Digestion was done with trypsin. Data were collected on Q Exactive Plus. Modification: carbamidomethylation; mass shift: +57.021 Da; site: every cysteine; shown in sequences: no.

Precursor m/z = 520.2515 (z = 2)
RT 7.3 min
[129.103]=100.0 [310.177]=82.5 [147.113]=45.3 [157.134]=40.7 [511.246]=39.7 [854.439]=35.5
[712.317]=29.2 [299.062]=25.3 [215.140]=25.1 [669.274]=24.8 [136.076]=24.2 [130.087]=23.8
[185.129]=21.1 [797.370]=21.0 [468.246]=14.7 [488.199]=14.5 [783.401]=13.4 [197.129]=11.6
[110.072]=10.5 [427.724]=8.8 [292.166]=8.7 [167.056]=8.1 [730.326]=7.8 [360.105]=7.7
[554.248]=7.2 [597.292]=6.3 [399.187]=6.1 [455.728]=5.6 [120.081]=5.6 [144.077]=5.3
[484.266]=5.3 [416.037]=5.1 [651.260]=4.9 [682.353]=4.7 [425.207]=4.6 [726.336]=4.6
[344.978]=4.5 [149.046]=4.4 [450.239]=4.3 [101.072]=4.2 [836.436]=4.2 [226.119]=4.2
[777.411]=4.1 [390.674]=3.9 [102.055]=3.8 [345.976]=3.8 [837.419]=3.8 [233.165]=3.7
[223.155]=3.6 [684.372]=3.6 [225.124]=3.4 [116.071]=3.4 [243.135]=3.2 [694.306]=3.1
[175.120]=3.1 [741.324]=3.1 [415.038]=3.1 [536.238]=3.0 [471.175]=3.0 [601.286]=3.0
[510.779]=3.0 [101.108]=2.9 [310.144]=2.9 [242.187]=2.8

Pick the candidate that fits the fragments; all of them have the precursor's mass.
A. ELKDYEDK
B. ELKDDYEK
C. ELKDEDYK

Answer: C (ELKDEDYK).

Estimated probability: 99%
Fragment annotation: immonium K (101.108), a1 (102.055), y1-H2O (129.103), y1-NH3 (130.087), immonium Y (136.076), y1 (147.113), a2 (215.140), b2-H2O (225.124), int(LK) (242.187), b2 (243.135), y2-H2O (292.166), y2 (310.177), int(DED) (360.105), y6-NH3++ (390.674), y6++ (399.187), y3 (425.207), y7++ (455.728), b4-H2O (468.246), int(KDED) (488.199), precursor-H2O++ (511.246), y4-H2O (536.238), y4 (554.248), b5-H2O (597.292), y5-H2O (651.260), y5 (669.274), b6-H2O (712.317), b6 (730.326), y6 (797.370)